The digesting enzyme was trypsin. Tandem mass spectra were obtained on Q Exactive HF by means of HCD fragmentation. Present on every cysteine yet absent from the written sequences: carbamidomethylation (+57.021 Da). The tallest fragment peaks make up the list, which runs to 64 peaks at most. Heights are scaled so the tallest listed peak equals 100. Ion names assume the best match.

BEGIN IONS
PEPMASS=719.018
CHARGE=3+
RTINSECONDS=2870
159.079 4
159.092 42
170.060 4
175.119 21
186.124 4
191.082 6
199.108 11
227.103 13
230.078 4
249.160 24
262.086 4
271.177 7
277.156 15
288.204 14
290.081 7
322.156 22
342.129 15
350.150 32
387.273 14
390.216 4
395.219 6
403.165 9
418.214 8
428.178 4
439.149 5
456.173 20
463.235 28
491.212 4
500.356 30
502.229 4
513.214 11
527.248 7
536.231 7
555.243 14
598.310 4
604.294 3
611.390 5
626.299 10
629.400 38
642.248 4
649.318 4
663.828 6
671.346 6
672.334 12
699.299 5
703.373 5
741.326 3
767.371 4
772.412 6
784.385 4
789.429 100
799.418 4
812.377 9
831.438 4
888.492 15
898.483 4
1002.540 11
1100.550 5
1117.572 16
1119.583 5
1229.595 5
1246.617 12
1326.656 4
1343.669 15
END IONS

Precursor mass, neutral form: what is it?
Neutral mass = 3 × (m/z − 1.00728) = 2154.032 Da.

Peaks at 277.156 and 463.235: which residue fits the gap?
They sit 186.079 apart, and that matches tryptophan (W) (residue mass 186.079).

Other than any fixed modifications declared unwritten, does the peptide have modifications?
No modification to report.

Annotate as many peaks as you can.
159.092: Imm-W
175.119: y1
199.108: internal PE-CO
227.103: internal PE
230.078: internal DN
249.160: a2
262.086: internal CE-CO
271.177: y2-NH3
277.156: b2
288.204: y2
290.081: internal CE
322.156: internal YW-CO
342.129: internal PED
350.150: internal YW
387.273: y3
395.219: y6++
403.165: internal CEL
456.173: internal PEDN
463.235: b3
500.356: y4
513.214: internal YWY
536.231: internal WYW
555.243: internal PEDNV
611.390: y5-H2O
626.299: b4
629.400: y5
663.828: y11-NH3++
672.334: y11++
699.299: internal YWYW
772.412: y6-NH3
784.385: a5
789.429: y6
812.377: b5
888.492: y7
1002.540: y8
1100.550: y9-NH3
1117.572: y9
1229.595: y10-NH3
1246.617: y10
1343.669: y11

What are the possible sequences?
IYWYWPEDNVCELVIR
P(correct): 99%

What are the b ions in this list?
b2, b3, b4 and b5.